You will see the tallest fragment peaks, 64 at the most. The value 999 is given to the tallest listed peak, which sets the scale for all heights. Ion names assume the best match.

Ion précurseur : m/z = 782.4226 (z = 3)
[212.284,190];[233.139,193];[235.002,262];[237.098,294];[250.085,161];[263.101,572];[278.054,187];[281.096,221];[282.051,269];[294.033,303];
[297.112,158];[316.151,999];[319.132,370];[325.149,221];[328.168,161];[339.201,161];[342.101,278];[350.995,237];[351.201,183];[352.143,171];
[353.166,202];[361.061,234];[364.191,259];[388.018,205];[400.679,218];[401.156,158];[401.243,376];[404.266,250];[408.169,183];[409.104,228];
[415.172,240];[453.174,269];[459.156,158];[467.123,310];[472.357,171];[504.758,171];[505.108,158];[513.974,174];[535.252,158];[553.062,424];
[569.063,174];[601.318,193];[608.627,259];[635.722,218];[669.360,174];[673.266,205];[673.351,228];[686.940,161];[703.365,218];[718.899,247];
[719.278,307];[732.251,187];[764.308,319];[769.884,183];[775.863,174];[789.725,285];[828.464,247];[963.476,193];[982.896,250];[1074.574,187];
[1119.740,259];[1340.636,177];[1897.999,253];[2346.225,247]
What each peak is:
316.151: b(3) +TVD
769.884: b(14)^2
339.201: y(6)-NH3^2
963.476: b(9)-H2O
703.365: b(13)-H2O^2
First choice: TVDPEPKDVLSLEDLSFLLSK (60%)

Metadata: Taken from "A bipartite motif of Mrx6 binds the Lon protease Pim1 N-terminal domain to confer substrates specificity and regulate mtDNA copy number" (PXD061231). In terms of species, the sample is from Saccharomyces cerevisiae. The study asks how the Pet20-domain protein Mrx6, with Pet20 and Mam33, regulates mitochondrial DNA copy number in budding yeast through the Lon protease Pim1. Mitochondrial proteomes and immunoprecipitates from wild-type and mutant strains were analysed by LC-MS/MS to find proteins stabilised when the Mrx6-Pim1 interaction is lost. Recorded for this sample: material: mitochondria. Protease used: trypsin. Data acquired on impact II. Fragment m/z values are singly charged equivalents where a charge could be assigned, and as recorded otherwise.